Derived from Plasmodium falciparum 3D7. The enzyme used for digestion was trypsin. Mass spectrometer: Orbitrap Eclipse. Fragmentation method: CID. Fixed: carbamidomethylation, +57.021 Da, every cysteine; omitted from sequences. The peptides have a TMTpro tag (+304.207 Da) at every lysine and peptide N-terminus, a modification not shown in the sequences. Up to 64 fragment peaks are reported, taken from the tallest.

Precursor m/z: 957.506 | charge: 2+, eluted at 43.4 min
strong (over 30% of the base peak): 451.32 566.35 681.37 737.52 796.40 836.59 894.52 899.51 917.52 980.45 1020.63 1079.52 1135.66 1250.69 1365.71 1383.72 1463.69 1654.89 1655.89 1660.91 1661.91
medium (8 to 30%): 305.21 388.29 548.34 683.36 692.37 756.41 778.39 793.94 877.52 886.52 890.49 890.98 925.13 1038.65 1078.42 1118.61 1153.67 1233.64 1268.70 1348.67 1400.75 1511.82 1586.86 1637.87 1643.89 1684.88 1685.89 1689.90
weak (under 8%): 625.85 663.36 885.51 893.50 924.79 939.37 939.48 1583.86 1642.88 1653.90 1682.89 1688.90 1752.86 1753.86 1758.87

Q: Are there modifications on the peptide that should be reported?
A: The answer is yes: phosphorylation on S3.

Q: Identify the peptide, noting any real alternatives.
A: KVS[Phospho]DDDDK
ID confidence: near certain, 99%

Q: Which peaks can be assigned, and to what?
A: b7-H3PO4 = 1365.71; y1 = 451.32; b1 = 737.52; y4 = 796.40; y2 = 566.35; b6-H3PO4 = 1250.69; y3 = 681.37; b4-H3PO4 = 1020.63; b5-H3PO4 = 1135.66; b2 = 836.59; y7-H3PO4 = 1079.52; y6-H3PO4 = 980.45; b7 = 1463.69; b6 = 1348.67; b5 = 1233.64; b4 = 1118.61; b7-H3PO4 2+ = 683.36; y4-H2O = 778.39; tag ion = 305.21; y2-H2O = 548.34; y6 = 1078.42; y3-H2O = 663.36; b6-H3PO4 2+ = 625.85

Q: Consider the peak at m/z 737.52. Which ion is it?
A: m/z: 737.52 | Ion: b1 | Description: the first residue (K), charge 1+